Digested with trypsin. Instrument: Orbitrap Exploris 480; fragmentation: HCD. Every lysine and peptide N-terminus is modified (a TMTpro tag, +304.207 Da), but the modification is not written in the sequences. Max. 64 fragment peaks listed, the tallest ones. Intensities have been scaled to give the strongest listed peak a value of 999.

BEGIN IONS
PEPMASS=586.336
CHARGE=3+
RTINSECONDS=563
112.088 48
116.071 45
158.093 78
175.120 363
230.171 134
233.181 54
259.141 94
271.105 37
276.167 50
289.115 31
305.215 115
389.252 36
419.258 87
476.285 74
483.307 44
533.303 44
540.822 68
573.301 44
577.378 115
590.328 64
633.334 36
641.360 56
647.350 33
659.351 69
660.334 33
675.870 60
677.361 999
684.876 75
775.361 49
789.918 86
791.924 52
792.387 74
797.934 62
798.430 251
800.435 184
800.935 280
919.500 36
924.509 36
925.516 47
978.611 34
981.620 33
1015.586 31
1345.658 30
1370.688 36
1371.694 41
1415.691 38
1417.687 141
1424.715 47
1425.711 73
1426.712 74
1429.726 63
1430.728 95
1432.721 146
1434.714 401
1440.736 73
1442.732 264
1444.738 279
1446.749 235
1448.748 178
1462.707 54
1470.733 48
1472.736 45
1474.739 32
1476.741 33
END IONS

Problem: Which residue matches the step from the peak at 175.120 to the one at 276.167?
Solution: Subtraction gives 101.047, which matches the residue mass of threonine (T) (101.048).

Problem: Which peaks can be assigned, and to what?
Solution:
ion	m/z
y6	677.361
y1	175.120
whole tag	305.215
y2-NH3	259.141
b1	419.258
y1-NH3	158.093
b7++	684.876
y4	476.285
y7	792.387
y6-H2O	659.351
b4++	540.822
y5	590.328
b7-H2O++	675.870
b6++	641.360
y2	276.167
y7-NH3	775.361
imm(R-NH3)	112.088
b2	533.303
b3++	483.307
y5-NH3	573.301
internal SNS-H2O	271.105
y3	389.252
y6-NH3	660.334
internal SNS	289.115

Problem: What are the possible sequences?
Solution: NNKDSNSLTR (firm)